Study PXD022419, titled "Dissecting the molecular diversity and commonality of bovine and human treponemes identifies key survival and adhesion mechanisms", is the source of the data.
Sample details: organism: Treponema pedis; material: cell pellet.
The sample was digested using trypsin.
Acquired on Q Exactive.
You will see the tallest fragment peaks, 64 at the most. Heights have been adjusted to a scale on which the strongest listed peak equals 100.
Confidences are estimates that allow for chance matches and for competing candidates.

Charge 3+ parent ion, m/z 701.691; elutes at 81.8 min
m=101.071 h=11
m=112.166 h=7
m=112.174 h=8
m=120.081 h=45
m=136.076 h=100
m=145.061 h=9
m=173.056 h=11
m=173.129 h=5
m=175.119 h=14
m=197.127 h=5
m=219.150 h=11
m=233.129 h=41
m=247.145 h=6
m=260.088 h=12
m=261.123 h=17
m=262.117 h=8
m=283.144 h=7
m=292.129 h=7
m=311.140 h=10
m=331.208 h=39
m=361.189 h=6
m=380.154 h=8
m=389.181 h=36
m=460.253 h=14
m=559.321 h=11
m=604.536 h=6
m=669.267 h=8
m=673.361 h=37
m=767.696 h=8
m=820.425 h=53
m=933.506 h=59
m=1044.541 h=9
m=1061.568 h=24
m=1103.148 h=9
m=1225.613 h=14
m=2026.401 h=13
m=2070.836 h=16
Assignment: DGSYFVLPYQLFNVEGVR
Certainty: very high
Molecular formula: C99H143N23O28
Backbone bonds with an ion: 10 of 17
Protein match: Phosphatase/nucleotidase (TPE_0660, S6A320)
Residues whose order the peaks leave open: D1-G2, Y4-Y9, G16-V17
Annotated peaks: 136.08 is imm Y | 933.51 is y8 | 820.43 is y7 | 120.08 is imm F | 233.13 is internal PY-CO | 331.21 is y3 | 673.36 is y6 | 389.18 is internal PYQ | 1061.57 is y9 | 261.12 is internal PY | 460.25 is y4 | 175.12 is y1 | 260.09 is b3 | 173.06 is b2 | 101.07 is imm Q | 219.15 is internal FV-CO | 559.32 is y5 | 311.14 is internal YF | 145.06 is a2 | 1044.54 is y9-NH3 | 262.12 is internal FN | 292.13 is internal YQ | 283.14 is internal YF-CO | 361.19 is internal FNV | 247.15 is internal FV